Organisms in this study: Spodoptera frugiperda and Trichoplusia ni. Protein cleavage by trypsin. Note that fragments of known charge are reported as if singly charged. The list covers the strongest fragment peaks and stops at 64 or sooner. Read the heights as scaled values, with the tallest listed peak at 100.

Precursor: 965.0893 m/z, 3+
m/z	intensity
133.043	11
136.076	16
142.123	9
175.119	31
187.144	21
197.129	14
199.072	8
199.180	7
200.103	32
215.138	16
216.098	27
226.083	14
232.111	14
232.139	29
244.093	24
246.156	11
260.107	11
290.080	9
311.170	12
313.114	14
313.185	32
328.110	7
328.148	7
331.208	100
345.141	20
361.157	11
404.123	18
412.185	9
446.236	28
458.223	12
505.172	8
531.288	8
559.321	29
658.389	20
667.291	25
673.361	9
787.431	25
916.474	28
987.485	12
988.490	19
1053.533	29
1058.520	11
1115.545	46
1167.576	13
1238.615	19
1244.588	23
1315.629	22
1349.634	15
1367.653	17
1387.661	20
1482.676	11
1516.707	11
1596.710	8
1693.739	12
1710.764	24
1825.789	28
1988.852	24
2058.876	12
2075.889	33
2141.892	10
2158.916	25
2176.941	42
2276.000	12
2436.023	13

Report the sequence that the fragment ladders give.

The precursor appears at m/z 965.0893 with charge 3+; its neutral mass is 2892.246 Da.

y series, read from the C-terminus, beginning at water plus a proton (19.018):
y1 175.119: +156.101 = R
y2 232.139: +57.020 = G
y3 331.208: +99.069 = V
y4 446.236: +115.028 = D
y5 559.321: +113.085 = L/I
y6 658.389: +99.068 = V
y7 787.431: +129.042 = E
y8 916.474: +129.043 = E
y9 1053.533: +137.059 = H
y10 1167.576: +114.043 = N
y11 1238.615: +71.039 = A
y12 1367.653: +129.038 = E
y13 1482.676: +115.023 = D
y14 1596.710: +114.034 = N
y15 1710.764: +114.054 = N
y16 1825.789: +115.025 = D
y17 1988.852: +163.063 = Y
y18 2075.889: +87.037 = S
y19 2176.941: +101.052 = T
y20 2276.000: +99.059 = V
y21 2436.023: +160.023 = C(+57.02)
Final y -> MH+: 457.23 = a stretch that the mass alone does not identify

Take a proton (1.007) as the start and read the b series from the N-terminus:
b2 215.138: +214.131 = perhaps L/I + T (order unknown)
b4 458.223: +243.085 = perhaps D + Q, or E + N, or G + W (order unknown)

These singly charged ions give only part of the sequence: <gap 214.131><gap 243.085>C(+57.02)VTSYDNNDEANHEEVLDVGR. L stands for leucine or isoleucine, which have the same mass.

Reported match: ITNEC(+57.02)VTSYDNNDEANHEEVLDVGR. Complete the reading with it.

The gap of 214.131 is IT, calculated 214.132.
The gap of 243.085 is NE, calculated 243.086.
The whole peptide comes to 2892.247 Da, against 2892.246 measured.

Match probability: 99%
Interpreted peaks: 133.043: immonium C(cam), 136.076: immonium Y, 175.119: y1, 187.144: a2, 197.129: b2-H2O, 215.138: b2, 216.098: int. TN, 226.083: int. NE-H2O, 232.111: int. C(+57.02)V-CO, 232.139: y2, 244.093: int. NE, 260.107: int. C(+57.02)V, 290.080: int. EC(+57.02), 311.170: b3-H2O, 331.208: y3, 345.141: int. TNE, 361.157: int. C(+57.02)VT, 404.123: int. NEC(+57.02), 446.236: y4, 458.223: b4, 505.172: int. TNEC(+57.02), 559.321: y5, 658.389: y6, 787.431: y7, 916.474: y8, 1053.533: y9, 1167.576: y10, 1238.615: y11, 1349.634: y12-H2O, 1367.653: y12, 1482.676: y13, 1596.710: y14, 1693.739: y15-NH3, 1710.764: y15, 1825.789: y16, 1988.852: y17, 2058.876: y18-NH3, 2075.889: y18, 2158.916: y19-H2O, 2176.941: y19, 2276.000: y20, 2436.023: y21